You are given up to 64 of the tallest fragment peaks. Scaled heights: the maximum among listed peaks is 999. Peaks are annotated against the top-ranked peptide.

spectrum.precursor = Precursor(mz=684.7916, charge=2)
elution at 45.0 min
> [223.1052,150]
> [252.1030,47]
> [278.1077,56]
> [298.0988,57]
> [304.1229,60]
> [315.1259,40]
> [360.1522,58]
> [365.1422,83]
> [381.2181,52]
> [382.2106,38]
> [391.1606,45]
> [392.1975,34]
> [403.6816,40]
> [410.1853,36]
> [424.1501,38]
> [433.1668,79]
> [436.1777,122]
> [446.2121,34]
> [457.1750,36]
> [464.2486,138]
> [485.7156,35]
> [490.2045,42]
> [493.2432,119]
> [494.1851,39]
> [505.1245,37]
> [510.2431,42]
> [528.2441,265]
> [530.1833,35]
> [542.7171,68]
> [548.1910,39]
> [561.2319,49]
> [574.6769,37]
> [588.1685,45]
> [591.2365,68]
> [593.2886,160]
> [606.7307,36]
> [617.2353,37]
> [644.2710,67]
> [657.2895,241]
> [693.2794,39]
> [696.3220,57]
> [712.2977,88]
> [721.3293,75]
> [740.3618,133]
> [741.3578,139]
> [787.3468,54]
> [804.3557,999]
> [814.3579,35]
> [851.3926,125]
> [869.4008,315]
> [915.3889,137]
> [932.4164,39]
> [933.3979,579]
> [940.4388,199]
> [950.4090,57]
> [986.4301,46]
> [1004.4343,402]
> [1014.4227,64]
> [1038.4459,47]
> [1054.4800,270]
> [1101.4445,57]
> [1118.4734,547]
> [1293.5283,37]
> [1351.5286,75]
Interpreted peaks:
381.2181	y3
528.2441	y4
657.2895	y5
804.3557	y6
933.3979	y7
1004.4343	y8
1118.4734	y9
365.1422	b3
436.1777	b4
712.2977	b6
464.2486	y4-64
510.2431	y4-18
593.2886	y5-64
740.3618	y6-64
869.4008	y7-64
915.3889	y7-18
940.4388	y8-64
986.4301	y8-18
1054.4800	y9-64
1101.4445	y9-17
548.1910	b5-17
223.1052	a2
315.1259	internal NAE
424.1501	internal FEM[Oxidation]
Proposed sequence: SYNAEFEM[Oxidation]FSK (confidence 99%)
Modifications: oxidation on M8
Formula: C61H85N13O21S
Monoisotopic mass: 1367.5704 Da
Cleavages seen: 7 of 10
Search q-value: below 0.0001
Observed mass: 1367.569 Da
Order taken from the database: S1-Y2, F9-K11

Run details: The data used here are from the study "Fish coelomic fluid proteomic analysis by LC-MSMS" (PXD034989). Whole fluids stacked on NuPAGE gel and in-gel trypsin digested; HPLC fractions digested in solution. nanoLC on Aurora C18 column with 120 min (fluids) or 40 min (fractions) gradient, timsTOF Pro PASEF DDA. For digestion, trypsin was used. The experiment used timsTOF Pro as its mass spectrometer.